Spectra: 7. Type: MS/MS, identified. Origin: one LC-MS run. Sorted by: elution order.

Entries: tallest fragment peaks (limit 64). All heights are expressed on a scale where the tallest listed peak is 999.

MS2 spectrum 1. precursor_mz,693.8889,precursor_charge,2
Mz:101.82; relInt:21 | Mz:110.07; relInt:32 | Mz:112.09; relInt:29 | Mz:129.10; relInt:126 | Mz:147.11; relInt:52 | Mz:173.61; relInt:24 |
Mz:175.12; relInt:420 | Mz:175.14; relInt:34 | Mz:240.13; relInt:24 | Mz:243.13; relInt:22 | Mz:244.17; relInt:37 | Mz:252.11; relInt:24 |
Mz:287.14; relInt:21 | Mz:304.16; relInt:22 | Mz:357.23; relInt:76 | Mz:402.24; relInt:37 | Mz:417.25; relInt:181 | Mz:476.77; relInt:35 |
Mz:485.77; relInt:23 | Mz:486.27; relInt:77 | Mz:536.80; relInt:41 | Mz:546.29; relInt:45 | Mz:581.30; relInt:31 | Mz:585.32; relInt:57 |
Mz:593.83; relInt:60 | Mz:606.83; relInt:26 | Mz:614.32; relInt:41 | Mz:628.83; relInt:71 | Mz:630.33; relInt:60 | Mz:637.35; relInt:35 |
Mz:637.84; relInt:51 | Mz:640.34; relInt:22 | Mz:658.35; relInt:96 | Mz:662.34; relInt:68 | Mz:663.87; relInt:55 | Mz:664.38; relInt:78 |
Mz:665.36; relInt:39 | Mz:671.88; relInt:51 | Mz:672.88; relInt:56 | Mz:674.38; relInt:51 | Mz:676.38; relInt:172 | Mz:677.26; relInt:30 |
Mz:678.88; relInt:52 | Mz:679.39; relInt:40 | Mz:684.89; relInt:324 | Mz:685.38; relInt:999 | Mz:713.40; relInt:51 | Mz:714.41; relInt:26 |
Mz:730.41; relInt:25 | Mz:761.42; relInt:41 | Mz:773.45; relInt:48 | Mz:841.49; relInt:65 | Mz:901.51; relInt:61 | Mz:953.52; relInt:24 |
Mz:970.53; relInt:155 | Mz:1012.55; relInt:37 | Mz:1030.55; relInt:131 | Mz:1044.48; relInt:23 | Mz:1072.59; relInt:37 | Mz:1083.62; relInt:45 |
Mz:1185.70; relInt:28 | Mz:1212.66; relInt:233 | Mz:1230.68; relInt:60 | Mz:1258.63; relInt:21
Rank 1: ISREQVKEIER
Reliability: secure, 99%
Other candidates: n/a
PTMs: none
Intensity explained: 68%
Backbone bonds with an ion: 10 of 10
Protein match: Alanine--tRNA ligase (alaS, P61710)
Identified fragments:
imm(R-NH3)	112.09
y1	175.12
internal-EI	243.13
y2-NH3	287.14
y2	304.16
b3	357.23
y3	417.25
b8-H2O 2+	476.77
b8 2+	485.77
b4	486.27
y4	546.29
y9-NH3 2+	585.32
y9 2+	593.83
b10 2+	606.83
b5	614.32
y10-NH3 2+	628.83
y10 2+	637.35
y10 2+ isotope	637.84
y5	674.38
prec-H2O 2+	684.89
prec-NH3 2+	685.38
b6	713.40
y6	773.45
b7	841.49
y7	901.51
b8	970.53
y8	1030.55
b9	1083.62
b10	1212.66

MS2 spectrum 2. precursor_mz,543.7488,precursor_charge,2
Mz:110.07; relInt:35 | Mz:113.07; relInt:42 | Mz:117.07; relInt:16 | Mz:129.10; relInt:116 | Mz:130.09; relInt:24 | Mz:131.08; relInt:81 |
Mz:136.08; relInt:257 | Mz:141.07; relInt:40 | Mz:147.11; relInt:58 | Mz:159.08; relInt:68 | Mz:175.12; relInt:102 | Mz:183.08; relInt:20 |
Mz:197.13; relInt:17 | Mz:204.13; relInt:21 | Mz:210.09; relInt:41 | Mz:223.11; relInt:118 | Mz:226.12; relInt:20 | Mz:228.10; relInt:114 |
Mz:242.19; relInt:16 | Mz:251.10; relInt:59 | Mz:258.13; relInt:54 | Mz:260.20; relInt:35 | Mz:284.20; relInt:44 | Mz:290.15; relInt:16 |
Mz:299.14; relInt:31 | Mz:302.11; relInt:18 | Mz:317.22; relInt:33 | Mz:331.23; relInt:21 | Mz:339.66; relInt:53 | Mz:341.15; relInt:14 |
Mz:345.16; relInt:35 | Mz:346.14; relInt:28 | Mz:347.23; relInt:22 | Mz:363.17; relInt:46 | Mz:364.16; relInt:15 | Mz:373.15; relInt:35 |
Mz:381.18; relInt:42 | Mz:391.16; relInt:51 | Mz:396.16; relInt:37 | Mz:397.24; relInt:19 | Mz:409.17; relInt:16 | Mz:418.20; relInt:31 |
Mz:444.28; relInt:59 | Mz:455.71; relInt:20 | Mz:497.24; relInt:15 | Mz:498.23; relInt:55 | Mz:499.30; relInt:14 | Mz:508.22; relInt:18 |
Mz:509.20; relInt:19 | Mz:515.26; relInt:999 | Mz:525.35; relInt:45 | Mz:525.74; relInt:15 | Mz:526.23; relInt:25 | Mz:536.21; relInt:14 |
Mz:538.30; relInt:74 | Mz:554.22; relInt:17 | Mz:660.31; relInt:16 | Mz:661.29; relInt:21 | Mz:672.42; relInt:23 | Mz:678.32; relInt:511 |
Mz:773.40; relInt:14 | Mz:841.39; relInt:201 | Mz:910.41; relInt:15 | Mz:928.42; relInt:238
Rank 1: GTSYYPQDR
Reliability: secure, 99%
Other candidates: n/a
PTMs: none
Intensity explained: 73%
Backbone bonds with an ion: 7 of 8
Protein match: AMP phosphorylase (MMP0327, Q6M0E4)
Identified fragments:
a2	131.08
imm(Y)	136.08
b2-H2O	141.07
b2	159.08
y1	175.12
internal-SY-CO	223.11
internal-PQ	226.12
b3-H2O	228.10
internal-SY	251.10
y4 2+	258.13
y2	290.15
y5 2+	339.66
internal-PQD	341.15
a4	381.18
b4-H2O	391.16
b4	409.17
y3	418.20
y7-H2O 2+	455.71
y4-NH3	498.23
y4	515.26
b5-H2O	554.22
y5-H2O	660.31
y5	678.32
y6	841.39
y7-H2O	910.41
y7	928.42

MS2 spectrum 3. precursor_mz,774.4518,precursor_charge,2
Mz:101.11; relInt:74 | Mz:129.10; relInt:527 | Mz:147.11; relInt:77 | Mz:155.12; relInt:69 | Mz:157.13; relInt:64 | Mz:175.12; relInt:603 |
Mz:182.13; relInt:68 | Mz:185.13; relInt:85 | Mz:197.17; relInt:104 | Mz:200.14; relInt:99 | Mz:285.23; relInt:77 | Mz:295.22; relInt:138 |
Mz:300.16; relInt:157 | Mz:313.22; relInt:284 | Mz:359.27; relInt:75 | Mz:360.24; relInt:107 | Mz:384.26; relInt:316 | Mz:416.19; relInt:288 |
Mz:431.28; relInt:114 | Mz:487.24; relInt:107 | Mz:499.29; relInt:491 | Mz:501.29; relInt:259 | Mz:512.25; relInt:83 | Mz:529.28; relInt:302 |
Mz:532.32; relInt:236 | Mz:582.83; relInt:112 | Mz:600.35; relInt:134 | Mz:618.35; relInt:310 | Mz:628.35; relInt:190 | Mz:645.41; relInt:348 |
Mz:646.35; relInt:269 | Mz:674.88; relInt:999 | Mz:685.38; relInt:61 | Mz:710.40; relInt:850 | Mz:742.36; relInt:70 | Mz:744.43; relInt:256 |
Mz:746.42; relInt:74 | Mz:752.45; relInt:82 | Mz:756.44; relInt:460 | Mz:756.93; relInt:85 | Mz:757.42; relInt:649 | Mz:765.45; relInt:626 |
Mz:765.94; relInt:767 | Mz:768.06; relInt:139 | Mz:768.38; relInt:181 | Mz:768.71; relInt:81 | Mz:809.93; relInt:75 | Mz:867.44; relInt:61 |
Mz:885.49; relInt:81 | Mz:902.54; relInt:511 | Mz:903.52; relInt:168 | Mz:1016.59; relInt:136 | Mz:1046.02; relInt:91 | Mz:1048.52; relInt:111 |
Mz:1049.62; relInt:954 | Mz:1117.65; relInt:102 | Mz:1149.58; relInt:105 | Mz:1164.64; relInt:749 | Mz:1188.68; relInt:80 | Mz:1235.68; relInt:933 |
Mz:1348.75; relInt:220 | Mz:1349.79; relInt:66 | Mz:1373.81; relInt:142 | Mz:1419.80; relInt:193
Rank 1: KAIADFKELTAGKR
Reliability: secure, 99%
Other candidates: n/a
PTMs: none
Intensity explained: 76%
Backbone bonds with an ion: 11 of 13
Protein match: 5,10-methylenetetrahydromethanopterin reductase (mer, Q6M159)
Identified fragments:
a1	101.11
internal-AI-CO	157.13
y1	175.12
b2-H2O	182.13
internal-AI	185.13
b2	200.14
a3	285.23
b3-H2O	295.22
internal-IAD	300.16
b3	313.22
y3	360.24
b4	384.26
y4	431.28
b5	499.29
y5	532.32
y10 2+	582.83
y11 2+	618.35
b6-H2O	628.35
y6	645.41
b6	646.35
y12 2+	674.88
y13 2+	710.40
b7-H2O	756.44
b7-NH3	757.42
prec-H2O 2+	765.45
prec-NH3 2+	765.94
b8-H2O	885.49
y8	902.54
b9	1016.59
y9	1049.62
b10	1117.65
y10	1164.64
b11	1188.68
y11	1235.68
y12	1348.75
y13	1419.80

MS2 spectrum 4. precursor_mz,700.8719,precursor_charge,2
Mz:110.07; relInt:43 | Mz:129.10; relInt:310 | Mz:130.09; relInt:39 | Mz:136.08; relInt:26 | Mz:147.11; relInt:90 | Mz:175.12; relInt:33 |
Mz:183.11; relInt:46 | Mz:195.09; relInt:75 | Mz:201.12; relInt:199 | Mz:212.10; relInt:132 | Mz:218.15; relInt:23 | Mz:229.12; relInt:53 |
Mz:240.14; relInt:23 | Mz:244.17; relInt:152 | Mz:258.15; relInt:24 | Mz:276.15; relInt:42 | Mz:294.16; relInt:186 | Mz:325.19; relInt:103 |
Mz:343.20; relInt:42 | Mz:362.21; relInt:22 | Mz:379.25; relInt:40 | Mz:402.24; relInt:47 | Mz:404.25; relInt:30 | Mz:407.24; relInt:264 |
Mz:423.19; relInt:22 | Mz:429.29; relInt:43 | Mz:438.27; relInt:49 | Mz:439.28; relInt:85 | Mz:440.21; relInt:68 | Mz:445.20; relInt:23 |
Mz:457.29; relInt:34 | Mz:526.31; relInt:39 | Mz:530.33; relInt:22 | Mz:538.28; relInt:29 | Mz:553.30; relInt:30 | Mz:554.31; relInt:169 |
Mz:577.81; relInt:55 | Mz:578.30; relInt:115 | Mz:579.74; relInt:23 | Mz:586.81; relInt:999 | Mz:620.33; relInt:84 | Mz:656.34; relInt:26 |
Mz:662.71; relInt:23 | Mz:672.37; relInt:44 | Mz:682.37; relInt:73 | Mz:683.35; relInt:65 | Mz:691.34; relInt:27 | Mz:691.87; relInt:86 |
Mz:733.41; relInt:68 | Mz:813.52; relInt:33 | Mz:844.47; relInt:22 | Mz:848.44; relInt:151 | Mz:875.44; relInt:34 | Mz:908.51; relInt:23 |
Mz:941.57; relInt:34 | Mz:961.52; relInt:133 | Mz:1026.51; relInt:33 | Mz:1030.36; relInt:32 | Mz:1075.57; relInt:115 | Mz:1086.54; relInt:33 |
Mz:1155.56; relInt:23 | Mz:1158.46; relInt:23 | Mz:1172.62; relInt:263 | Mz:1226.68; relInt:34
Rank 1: EVPNLDISEKEK
Reliability: secure, 99%
Other candidates: n/a
PTMs: none
Intensity explained: 60%
Backbone bonds with an ion: 8 of 11
Protein match: Replication factor C small subunit (rfcS, Q6M044)
Identified fragments:
y1-H2O	129.10
y1-NH3	130.09
y1	147.11
a2	201.12
internal-PN	212.10
b2	229.12
y2-H2O	258.15
internal-PNL	325.19
y3	404.25
b4-NH3	423.19
b4	440.21
internal-DISE	445.20
y9 2+	538.28
b5	553.30
y10-H2O 2+	577.81
y10-NH3 2+	578.30
y10 2+	586.81
y5	620.33
prec-H2O 2+	691.87
y6	733.41
y7	848.44
y8	961.52
y9	1075.57
y10	1172.62

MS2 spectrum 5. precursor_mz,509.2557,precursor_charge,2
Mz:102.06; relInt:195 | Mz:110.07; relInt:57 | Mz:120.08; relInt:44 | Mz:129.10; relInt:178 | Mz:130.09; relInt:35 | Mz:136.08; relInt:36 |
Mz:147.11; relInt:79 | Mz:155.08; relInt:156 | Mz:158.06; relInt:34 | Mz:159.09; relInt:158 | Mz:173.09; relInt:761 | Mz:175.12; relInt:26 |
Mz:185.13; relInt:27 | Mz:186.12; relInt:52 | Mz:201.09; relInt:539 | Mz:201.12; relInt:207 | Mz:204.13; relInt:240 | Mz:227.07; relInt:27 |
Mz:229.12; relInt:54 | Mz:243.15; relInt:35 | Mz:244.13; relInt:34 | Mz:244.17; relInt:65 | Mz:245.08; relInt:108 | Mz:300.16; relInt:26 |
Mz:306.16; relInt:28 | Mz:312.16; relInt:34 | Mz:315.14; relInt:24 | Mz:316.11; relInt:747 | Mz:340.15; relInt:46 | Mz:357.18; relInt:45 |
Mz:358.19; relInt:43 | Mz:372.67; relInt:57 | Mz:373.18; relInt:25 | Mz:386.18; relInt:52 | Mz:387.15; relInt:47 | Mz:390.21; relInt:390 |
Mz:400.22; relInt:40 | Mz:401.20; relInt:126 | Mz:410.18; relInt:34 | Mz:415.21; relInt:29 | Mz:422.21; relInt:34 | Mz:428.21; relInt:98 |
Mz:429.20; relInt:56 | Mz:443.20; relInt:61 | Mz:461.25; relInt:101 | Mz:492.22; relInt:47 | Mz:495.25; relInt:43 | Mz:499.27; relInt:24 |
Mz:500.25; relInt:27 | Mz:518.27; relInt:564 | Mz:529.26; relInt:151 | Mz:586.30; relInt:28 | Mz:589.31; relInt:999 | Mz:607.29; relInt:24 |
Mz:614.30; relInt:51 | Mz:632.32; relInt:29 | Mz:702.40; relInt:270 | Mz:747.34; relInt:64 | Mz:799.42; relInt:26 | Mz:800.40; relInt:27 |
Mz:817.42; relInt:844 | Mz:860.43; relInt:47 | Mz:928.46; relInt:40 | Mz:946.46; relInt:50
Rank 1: AEDIAGAWGK
Reliability: secure, 99%
Other candidates: n/a
PTMs: none
Intensity explained: 82%
Backbone bonds with an ion: 9 of 9
Protein match: Hydroxymethylglutaryl-CoA synthase (MMP1211, Q6LXY3)
Identified fragments:
imm(E)	102.06
y1-H2O	129.10
y1-NH3	130.09
y1	147.11
imm(W)	159.09
a2	173.09
internal-IA	185.13
y2-H2O	186.12
b2	201.09
internal-DI-CO	201.12
y2	204.13
internal-ED-H2O	227.07
internal-DI	229.12
internal-ED	245.08
internal-DIA	300.16
internal-GAW	315.14
b3	316.11
internal-DIAG	357.18
y3-NH3	373.18
internal-AGAW	386.18
y3	390.21
a4	401.20
b4	429.20
y4	461.25
prec-H2O 2+	500.25
y5	518.27
y6	589.31
y7	702.40
y8-H2O	799.42
y8-NH3	800.40
y8	817.42
y9-H2O	928.46
y9	946.46

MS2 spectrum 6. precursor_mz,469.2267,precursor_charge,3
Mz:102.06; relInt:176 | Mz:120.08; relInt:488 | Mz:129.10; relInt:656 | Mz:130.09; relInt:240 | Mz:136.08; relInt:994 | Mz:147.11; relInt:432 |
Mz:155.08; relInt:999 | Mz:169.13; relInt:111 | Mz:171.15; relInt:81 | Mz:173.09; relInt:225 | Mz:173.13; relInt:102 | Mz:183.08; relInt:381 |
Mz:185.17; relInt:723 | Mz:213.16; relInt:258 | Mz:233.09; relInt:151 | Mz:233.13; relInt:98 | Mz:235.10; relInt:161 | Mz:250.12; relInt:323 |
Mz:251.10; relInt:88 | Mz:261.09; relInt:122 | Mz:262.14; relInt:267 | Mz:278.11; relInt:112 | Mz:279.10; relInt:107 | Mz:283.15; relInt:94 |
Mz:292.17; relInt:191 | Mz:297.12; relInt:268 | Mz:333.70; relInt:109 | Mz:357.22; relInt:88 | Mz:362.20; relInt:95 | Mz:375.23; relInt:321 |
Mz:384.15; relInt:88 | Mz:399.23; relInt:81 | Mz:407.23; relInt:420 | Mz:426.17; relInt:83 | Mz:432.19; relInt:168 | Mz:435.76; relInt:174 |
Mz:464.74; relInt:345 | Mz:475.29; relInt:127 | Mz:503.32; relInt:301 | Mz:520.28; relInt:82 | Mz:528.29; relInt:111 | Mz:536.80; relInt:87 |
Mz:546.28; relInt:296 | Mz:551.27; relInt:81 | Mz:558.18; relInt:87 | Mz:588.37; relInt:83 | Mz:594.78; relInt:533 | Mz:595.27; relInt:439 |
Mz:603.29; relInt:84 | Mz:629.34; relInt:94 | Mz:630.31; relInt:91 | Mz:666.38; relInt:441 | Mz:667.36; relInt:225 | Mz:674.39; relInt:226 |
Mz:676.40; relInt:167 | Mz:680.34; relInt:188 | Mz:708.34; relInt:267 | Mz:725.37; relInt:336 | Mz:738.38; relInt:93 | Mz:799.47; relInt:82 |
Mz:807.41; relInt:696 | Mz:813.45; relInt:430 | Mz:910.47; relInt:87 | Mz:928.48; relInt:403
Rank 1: EANYDFYKIDK
Reliability: secure, 99%
Other candidates: n/a
PTMs: none
Intensity explained: 57%
Backbone bonds with an ion: 9 of 10
Protein match: Methenyltetrahydromethanopterin cyclohydrolase (mch, Q6LY02)
Identified fragments:
a1	102.06
imm(F)	120.08
y1-H2O	129.10
y1-NH3	130.09
imm(Y)	136.08
y1	147.11
a2	173.09
b2-H2O	183.08
internal-NY-CO	250.12
internal-YD-CO	251.10
y2	262.14
internal-NY	278.11
internal-YD	279.10
internal-YK	292.17
b3-H2O	297.12
y5 2+	333.70
y3-H2O	357.22
y3	375.23
y6 2+	407.23
internal-YDF	426.17
y7 2+	464.74
y4	503.32
internal-YKID	520.28
y8 2+	546.28
y9-NH3 2+	594.78
y9 2+	603.29
y10-NH3 2+	630.31
y5	666.38
y6	813.45
y7-H2O	910.47
y7	928.48

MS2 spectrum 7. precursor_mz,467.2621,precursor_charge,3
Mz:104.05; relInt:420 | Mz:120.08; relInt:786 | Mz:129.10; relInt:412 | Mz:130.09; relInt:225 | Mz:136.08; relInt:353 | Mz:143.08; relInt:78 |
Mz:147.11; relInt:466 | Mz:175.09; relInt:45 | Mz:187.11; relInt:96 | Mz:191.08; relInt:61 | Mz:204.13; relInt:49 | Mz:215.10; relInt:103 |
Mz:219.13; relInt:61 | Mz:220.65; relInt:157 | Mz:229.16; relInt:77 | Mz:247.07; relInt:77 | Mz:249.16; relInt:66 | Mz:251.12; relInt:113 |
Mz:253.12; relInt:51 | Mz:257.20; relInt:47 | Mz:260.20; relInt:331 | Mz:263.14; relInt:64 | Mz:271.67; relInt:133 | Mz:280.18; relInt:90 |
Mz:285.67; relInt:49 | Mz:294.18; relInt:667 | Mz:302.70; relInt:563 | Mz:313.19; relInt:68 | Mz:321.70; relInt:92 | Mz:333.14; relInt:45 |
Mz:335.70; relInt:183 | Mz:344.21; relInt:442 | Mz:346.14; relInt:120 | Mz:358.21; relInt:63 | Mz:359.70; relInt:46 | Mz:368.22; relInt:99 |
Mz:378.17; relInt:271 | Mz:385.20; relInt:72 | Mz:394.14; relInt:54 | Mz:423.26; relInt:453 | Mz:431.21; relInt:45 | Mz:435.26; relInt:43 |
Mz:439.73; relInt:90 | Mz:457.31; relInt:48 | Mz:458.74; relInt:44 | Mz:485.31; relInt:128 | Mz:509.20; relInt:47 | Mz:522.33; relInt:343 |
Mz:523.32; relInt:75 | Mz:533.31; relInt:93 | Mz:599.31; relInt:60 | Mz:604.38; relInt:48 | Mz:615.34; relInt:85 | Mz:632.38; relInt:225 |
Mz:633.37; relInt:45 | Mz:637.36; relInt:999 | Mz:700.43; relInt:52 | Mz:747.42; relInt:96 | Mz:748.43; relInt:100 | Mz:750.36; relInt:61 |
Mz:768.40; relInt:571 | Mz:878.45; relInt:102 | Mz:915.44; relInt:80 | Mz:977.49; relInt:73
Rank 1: KKEVFMDVYLK
Reliability: secure, 99%
Other candidates: n/a
PTMs: none
Intensity explained: 60%
Backbone bonds with an ion: 8 of 10
Protein match: Chromosome partition protein Smc (smc1, Q6LXF4)
Identified fragments:
imm(M)	104.05
imm(F)	120.08
b2 2+	129.10
y1-NH3	130.09
imm(Y)	136.08
y1	147.11
internal-DV-CO	187.11
internal-DV	215.10
b2	257.20
y2	260.20
internal-MDV	346.14
internal-DVY	378.17
y3	423.26
b7-NH3 2+	431.21
b7 2+	439.73
a4	457.31
b4	485.31
y4	522.33
a5	604.38
b5	632.38
y5	637.36
y6	768.40
b7	878.45

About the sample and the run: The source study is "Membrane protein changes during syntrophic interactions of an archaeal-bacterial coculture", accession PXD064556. The study covers Nitratidesulfovibrio vulgaris str. Hildenborough and Methanococcus maripaludis S2. Conditions of this sample: treatment: monoculture; material: whole cells; medium: CCMA medium, anaerobic, 37 °C; time: stationary phase. The peptides come from proteins digested with trypsin. Acquisition: HCD on Orbitrap Exploris 480.